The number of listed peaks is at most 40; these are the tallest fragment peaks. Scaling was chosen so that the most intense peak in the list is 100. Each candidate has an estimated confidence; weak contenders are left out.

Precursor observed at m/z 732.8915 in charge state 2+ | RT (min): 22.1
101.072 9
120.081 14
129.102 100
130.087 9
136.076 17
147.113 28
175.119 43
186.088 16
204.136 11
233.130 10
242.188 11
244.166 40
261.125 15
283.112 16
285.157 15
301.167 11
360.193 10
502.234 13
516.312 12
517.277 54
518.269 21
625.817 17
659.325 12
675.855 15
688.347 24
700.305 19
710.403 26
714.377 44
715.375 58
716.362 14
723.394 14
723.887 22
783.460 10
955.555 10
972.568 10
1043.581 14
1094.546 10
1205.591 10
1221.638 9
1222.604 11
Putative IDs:
1) M[+15.9949]YENVEVVKIPK: 0.60
Annotated peaks: y(1)-H2O 129.102 | y(1)-NH3 130.087 | immonium Y 136.076 | y(1) 147.113 | y(2) 244.166 | a(2) 283.112 | parent-H2O 2+ 723.887 | b(10) 1221.638

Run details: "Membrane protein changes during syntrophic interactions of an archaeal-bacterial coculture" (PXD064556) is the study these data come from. Organisms in this study: Nitratidesulfovibrio vulgaris str. Hildenborough and Methanococcus maripaludis S2. Sample conditions: treatment: monoculture; material: whole cells; medium: CCMA medium, anaerobic, 37 °C; time: stationary phase. Digestion of the proteins employed trypsin. Acquired on Orbitrap Exploris 480 with HCD.